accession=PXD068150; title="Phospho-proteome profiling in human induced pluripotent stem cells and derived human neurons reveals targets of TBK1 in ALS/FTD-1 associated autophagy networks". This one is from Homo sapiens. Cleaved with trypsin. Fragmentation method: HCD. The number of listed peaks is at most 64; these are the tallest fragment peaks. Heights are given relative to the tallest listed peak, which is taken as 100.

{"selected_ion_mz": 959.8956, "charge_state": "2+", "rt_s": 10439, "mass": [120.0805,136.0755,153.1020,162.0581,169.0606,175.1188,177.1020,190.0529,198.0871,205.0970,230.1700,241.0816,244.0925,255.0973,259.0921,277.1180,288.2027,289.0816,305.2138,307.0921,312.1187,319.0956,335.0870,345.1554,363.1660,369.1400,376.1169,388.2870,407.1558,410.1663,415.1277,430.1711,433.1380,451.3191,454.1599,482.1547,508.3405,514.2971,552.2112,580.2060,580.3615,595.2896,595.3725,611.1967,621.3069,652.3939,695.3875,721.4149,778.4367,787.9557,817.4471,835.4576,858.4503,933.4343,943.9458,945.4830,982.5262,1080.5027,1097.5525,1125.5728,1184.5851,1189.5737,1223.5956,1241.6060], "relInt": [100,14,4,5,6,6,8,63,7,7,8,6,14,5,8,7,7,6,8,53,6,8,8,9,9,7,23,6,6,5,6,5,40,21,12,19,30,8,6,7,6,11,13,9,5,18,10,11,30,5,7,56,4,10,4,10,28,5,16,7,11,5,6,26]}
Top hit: [+42.0106]-M[+15.9949]EGGFGSDFGGS[+79.9663]GSGK[+304.2071] - 0.99
Molecular formula: C71[13C]7H117N18[15N]2O32PS
Calculated mass: 1917.7777 Da
Share of listed intensity explained: 67%
Backbone bonds with an ion: 11 of 15
From protein: Mitochondrial import inner membrane translocase subunit Tim13 (TIMM13, Q9Y5L4)
Species: Homo sapiens
Order taken from the database: G6-D8, G10-S12
Fragment annotation: [(120.08, "immonium F"), (162.06, "a1"), (177.10, "int(GF-28)"), (190.05, "b1"), (205.10, "int(GF)"), (244.09, "int(EGG)"), (255.10, "b2-64"), (305.21, "whole tag"), (312.12, "b3-64"), (319.10, "b2"), (369.14, "b4-64"), (376.12, "b3"), (407.16, "int(FGSD)"), (415.13, "b4-18"), (433.14, "b4"), (451.32, "y1"), (508.34, "y2"), (552.21, "a5"), (580.21, "b5"), (595.37, "y3"), (621.31, "y11-98(2+)"), (652.39, "y4"), (721.41, "y5-98"), (778.44, "y6-98"), (835.46, "y7-98"), (933.43, "y7"), (982.53, "y8-98"), (1080.50, "y8"), (1097.55, "y9-98"), (1184.59, "y10-98"), (1241.61, "y11-98")]